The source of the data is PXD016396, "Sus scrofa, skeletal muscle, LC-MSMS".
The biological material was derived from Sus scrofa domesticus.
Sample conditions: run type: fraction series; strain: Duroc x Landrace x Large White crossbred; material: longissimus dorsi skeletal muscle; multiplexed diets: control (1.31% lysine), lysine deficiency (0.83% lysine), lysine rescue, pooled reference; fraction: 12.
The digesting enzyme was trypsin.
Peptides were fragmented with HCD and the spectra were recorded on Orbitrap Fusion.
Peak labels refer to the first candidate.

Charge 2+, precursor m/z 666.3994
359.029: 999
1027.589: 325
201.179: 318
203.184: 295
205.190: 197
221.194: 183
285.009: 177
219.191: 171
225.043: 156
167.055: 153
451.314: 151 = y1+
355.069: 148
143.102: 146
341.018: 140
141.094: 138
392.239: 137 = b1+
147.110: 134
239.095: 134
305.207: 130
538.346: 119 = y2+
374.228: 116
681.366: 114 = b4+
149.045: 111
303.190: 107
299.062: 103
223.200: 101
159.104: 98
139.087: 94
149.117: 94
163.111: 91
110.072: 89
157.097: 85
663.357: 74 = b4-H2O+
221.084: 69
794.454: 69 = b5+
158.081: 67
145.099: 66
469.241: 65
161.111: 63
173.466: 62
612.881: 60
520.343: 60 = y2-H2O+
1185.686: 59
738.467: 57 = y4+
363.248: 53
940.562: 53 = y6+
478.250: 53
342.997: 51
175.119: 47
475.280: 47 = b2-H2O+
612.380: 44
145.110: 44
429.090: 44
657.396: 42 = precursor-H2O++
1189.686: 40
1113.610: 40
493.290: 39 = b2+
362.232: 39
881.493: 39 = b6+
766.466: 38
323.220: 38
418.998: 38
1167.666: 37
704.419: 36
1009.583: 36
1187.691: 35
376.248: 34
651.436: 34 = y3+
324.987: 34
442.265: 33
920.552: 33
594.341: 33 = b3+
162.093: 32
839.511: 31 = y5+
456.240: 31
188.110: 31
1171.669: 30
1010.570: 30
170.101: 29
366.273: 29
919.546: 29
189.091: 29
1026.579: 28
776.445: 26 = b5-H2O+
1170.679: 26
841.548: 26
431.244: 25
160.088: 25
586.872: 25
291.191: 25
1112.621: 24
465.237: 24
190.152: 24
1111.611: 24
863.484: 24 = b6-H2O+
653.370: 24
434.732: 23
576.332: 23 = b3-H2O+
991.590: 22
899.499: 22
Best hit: [iTRAQ8plex]-STTSISK[iTRAQ8plex]
Chance of being right: 0.90
Theoretical neutral mass: 1330.7918 Da | Error: -5.6 ppm | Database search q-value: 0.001 | Order not fixed by the main ion series: none